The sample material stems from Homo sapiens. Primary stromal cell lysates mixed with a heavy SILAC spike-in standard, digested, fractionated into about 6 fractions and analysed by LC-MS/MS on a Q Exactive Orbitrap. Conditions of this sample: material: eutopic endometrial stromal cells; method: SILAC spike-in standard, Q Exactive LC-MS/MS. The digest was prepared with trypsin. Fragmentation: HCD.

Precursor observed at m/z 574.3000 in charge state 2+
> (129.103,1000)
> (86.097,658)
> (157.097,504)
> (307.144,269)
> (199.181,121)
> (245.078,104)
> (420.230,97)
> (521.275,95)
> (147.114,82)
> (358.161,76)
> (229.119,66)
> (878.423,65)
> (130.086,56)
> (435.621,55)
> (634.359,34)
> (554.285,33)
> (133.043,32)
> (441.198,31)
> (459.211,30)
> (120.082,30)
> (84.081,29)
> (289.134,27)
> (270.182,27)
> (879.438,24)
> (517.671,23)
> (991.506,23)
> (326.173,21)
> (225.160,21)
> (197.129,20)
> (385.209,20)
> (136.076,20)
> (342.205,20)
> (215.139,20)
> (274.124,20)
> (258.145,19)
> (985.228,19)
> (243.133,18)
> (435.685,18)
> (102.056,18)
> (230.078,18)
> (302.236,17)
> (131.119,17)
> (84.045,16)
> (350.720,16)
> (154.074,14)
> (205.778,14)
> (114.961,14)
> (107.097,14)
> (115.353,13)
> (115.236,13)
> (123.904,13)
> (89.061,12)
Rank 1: [+43.0058]-ILDELTLC[+57.0215]K
Assignment confidence: probable
Elemental formula: C49H86N12O17S
Matched intensity: 84%
Neutral mass: 1146.585 Da
Annotated peaks: 84.045 [immonium E-H2O] | 84.081 [immonium K-NH3] | 86.097 [immonium L/I] | 102.056 [immonium E] | 129.103 [a_1] | 130.086 [y_1-NH3] | 133.043 [immonium C(cam)] | 147.114 [y_1] | 157.097 [b_1] | 197.129 [internal LT-H2O] | 215.139 [internal LT] | 229.119 [internal LD] | 243.133 [internal EL] | 245.078 [internal DE] | 270.182 [b_2] | 274.124 [internal LC[+57.0215]] | 289.134 [y_2-H2O] | 307.144 [y_2] | 358.161 [internal LDE] | 385.209 [b_3] | 420.230 [y_3] | 459.211 [internal DELT] | 521.275 [y_4] | 634.359 [y_5] | 878.423 [y_7] | 991.506 [y_8]